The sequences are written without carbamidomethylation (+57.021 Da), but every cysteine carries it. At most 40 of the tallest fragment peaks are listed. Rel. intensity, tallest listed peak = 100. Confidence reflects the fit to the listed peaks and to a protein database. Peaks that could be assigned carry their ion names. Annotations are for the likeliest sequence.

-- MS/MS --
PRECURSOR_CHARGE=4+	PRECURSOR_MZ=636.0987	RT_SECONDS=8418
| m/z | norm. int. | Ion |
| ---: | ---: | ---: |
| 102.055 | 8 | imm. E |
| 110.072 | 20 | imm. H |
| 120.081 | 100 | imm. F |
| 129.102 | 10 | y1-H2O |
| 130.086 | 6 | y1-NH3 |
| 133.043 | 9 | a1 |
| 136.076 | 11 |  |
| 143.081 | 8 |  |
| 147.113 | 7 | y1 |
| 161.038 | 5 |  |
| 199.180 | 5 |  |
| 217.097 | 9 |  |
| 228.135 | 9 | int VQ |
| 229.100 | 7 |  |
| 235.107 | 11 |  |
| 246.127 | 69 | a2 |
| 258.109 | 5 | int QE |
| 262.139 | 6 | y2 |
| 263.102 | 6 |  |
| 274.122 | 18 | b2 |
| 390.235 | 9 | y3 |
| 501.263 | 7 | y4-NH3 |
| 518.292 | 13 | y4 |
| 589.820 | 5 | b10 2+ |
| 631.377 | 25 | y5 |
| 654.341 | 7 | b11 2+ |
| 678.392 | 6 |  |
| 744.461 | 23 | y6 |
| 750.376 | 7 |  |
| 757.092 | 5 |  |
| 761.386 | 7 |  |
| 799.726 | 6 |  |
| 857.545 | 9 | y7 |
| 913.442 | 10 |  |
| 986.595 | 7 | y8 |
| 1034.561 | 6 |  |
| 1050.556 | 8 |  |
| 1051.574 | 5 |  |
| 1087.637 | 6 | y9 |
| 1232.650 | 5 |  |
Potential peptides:
1. CIVQVTHLVQEFTEIIIQKDK | 0.99
Modified residues: only the fixed ones
Formula: C114H189N29O34S
Monoisotopic mass: 2540.3672 Da
Error: -0.6 ppm
Intensity explained: 75%
Backbone bonds with an ion: 12 of 20
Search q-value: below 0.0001
Protein match: Platelet endothelial cell adhesion molecule (Pecam1, Q08481)
Location: 245-265

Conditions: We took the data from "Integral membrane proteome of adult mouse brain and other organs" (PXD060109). Organism(s): Mus musculus. The sample: genotype: wild type; material: lung; extract: integral membrane fraction (carbonate-extracted); time: adult. The peptides result from digestion with trypsin.